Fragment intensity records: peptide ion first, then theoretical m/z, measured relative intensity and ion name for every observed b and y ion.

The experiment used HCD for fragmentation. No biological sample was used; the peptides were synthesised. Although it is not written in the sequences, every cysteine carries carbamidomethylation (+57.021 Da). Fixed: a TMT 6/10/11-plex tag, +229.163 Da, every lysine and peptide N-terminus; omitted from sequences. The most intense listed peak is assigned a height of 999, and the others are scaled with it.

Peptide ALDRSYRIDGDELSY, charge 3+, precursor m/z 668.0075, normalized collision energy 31
182.081	974	y1
269.113	999	y2
301.207	50	b1
343.213	225	b4++
386.729	50	b5++
414.291	50	b2
468.261	25	b6++
529.318	450	b3
546.312	100	b7++
602.854	25	b8++
660.367	575	b9++
688.878	25	b10++
737.352	275	y12++
746.391	474	b11++
810.913	400	b12++
867.455	175	b13++
910.971	100	b14++

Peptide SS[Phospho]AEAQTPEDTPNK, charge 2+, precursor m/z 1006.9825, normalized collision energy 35
317.202	190	b1
376.276	340	y1
484.201	120	b2
490.319	80	y2
555.238	50	b3
587.371	889	y3
684.280	220	b4
688.419	999	y4
755.317	130	b5
803.446	210	y5
883.376	130	b6
932.489	40	y6
984.424	20	b7
1029.541	659	y7
1130.589	200	y8
1258.648	60	y9
1325.546	60	b10
1329.685	130	y10
1458.727	20	y11
1529.765	50	y12

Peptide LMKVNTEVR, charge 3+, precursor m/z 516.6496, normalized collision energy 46
175.119	999	y1
274.187	729	y2
343.254	270	b1
403.230	20	y3
416.280	280	b3++
465.814	140	b4++
474.295	150	b2
504.278	50	y4
522.836	200	b5++
603.347	30	y8++
618.321	80	y5
717.389	70	y6

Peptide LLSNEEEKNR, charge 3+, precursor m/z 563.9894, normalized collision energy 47
175.119	669	y1
289.162	140	y2
323.714	140	y3++
343.254	999	b1
388.235	120	y4++
452.756	100	y5++
456.338	529	b2
517.277	20	y6++
543.370	300	b3
574.299	10	y7++
617.815	80	y8++
646.420	50	y3
657.413	270	b4
674.357	60	y9++
775.462	40	y4
786.456	130	b5
904.505	40	y5
915.498	60	b6
1033.548	20	y6
1044.541	40	b7
1147.590	30	y7
1234.623	60	y8
1347.707	20	y9

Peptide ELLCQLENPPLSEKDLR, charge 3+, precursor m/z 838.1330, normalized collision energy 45
175.119	360	y1
288.203	979	y2
359.213	839	b1
403.230	40	y3
472.297	999	b2
585.381	949	b3
593.853	60	y8++
642.380	70	y9++
745.412	470	b4
760.488	60	y4
820.464	30	y12++
873.470	450	b5
889.530	20	y5
976.562	70	y6
986.554	110	b6
1055.585	10	b14++
1089.646	50	y7
1115.597	70	b7
1186.699	190	y8
1229.640	30	b8
1283.752	160	y9
1397.795	40	y10
1526.838	20	y11

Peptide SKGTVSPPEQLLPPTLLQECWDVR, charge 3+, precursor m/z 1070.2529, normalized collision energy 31
175.119	20	y1
274.187	150	y2
466.302	20	b5++
509.818	80	b6++
558.345	20	b7++
671.393	130	b9++
674.460	10	b2
708.851	30	y11++
735.422	689	b10++
757.377	639	y12++
791.964	999	b11++
813.919	10	y13++
832.529	20	b4
848.506	629	b12++
864.367	20	y6
931.598	90	b5
992.425	40	y7
1018.630	250	b6
1096.064	40	y18++
1105.510	40	y8
1218.594	20	y9
1319.641	20	y10
1341.778	20	b9
1416.694	100	y11
1469.836	20	b10
1513.747	649	y12
1582.921	50	b11
1626.831	40	y13
1696.005	130	b12
1739.915	10	y14

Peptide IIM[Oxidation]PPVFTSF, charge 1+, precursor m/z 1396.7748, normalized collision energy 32
343.254	320	b1
456.338	509	b2
501.234	10	y4
603.374	589	b3
697.356	60	y6
700.427	50	b4
794.408	999	y7
896.548	90	b6
941.444	20	y8
1043.616	60	b7
1144.664	30	b8
1231.696	10	b9

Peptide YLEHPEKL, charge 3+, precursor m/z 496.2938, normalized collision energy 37
358.231	330	y4++
386.713	180	b4++
393.234	260	b1
426.761	40	y5++
435.240	10	b5++
489.360	470	y2
499.761	40	b6++
506.318	310	b2
618.402	370	y3
635.360	999	b3
715.455	470	y4
772.419	160	b4

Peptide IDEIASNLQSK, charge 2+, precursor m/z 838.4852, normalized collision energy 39
343.254	480	b1
376.276	679	y1
458.281	989	b2
463.308	579	y2
587.324	999	b3
591.366	260	y3
700.408	460	b4
704.450	190	y4
771.445	380	b5
818.493	90	y5
858.477	210	b6
905.525	240	y6
972.520	360	b7
976.562	240	y7
1085.604	130	b8
1213.663	90	b9
1333.716	140	y10